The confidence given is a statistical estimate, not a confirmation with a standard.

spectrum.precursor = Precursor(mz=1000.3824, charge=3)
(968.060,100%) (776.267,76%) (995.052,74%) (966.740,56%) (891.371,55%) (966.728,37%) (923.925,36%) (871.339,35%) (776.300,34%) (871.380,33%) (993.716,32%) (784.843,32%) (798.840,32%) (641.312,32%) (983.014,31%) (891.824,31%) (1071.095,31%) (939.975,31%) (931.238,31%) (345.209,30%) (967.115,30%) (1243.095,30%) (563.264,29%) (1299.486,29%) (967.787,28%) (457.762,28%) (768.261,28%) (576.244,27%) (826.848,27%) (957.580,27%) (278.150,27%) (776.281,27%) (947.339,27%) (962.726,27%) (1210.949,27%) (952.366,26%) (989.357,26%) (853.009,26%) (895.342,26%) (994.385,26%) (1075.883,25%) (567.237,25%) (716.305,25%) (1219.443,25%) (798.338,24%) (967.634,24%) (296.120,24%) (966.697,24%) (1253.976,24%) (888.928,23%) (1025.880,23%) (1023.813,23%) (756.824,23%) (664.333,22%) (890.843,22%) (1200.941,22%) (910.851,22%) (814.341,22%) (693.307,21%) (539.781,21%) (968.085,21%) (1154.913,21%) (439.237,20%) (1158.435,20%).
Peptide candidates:
  SGATDSKDDDDIDLFGS[+79.9663]DDEEESEEAK	very low
  S[+79.9663]GATDSKDDDDIDLFGSDDEEESEEAK	very low
Neutral mass: 2998.125 Da
Interpreted peaks under the best match: 563.264: y5, 716.305: b14-NH3 2+, 776.267: y13 2+, 798.338: b15 2+, 798.840: b15 2+ 13C, 826.848: b16 2+, 952.366: y25 3+, 994.385: parent-H2O 3+

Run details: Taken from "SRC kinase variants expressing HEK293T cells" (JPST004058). Sample source (organism): Homo sapiens. Sample details: strain: HEK293T; material: cell lysate; extract: TiO2 phosphopeptide enrichment; genotype: GFP only (control). Protease: trypsin.